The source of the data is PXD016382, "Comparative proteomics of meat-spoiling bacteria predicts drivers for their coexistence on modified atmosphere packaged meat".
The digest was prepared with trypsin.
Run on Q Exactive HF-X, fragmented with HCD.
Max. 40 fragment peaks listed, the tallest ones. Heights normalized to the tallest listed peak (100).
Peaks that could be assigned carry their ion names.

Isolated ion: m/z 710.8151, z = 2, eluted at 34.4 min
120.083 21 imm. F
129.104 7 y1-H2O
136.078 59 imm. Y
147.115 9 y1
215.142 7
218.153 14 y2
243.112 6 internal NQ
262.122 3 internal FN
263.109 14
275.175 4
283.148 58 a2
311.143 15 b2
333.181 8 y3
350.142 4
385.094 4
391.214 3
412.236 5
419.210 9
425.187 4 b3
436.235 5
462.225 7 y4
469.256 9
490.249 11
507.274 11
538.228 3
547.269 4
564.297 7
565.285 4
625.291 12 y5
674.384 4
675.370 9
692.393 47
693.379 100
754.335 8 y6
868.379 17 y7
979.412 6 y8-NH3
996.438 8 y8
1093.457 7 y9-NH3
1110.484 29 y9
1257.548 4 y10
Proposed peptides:
- YFNQNEYEDAK: almost certain
Modified residues: none | Calculated monoisotopic mass: 1419.5943 Da | Precursor mass error: +15.0 ppm | Matched intensity: 53% | Bonds covered: 10 of 10 | Neutral mass: 1419.616 Da | Order not fixed by the main ion series: none